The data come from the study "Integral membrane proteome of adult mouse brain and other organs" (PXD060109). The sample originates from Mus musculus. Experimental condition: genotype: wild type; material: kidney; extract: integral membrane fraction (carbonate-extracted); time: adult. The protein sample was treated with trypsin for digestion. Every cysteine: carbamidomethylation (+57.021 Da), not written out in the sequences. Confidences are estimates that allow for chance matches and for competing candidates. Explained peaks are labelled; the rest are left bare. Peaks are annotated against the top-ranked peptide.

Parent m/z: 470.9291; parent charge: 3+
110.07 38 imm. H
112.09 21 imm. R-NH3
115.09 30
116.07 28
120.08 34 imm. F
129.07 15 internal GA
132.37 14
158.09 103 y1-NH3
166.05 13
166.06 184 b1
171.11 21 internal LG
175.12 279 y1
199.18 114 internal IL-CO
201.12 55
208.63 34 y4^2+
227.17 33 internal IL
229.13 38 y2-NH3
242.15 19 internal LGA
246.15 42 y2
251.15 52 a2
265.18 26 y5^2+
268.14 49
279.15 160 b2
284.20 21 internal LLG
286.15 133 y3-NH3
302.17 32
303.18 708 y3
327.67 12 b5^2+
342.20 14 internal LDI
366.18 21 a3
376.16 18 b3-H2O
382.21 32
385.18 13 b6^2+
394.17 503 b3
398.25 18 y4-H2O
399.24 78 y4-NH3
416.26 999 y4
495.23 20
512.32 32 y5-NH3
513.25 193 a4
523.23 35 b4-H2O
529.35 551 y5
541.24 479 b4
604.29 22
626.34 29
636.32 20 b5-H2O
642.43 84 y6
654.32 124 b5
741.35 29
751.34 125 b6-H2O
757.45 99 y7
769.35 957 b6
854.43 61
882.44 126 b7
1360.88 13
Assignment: (+27.99)-HLDFLDILLGAR, very likely
Modifications: formylation on the N-terminus; Formula: C65H103N17O18; Precursor error: -0.9 ppm; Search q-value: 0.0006; Protein: Cytochrome P450 4B1 (Cyp4b1, Q64462); Species: Mus musculus; Order not shown by the fragments: none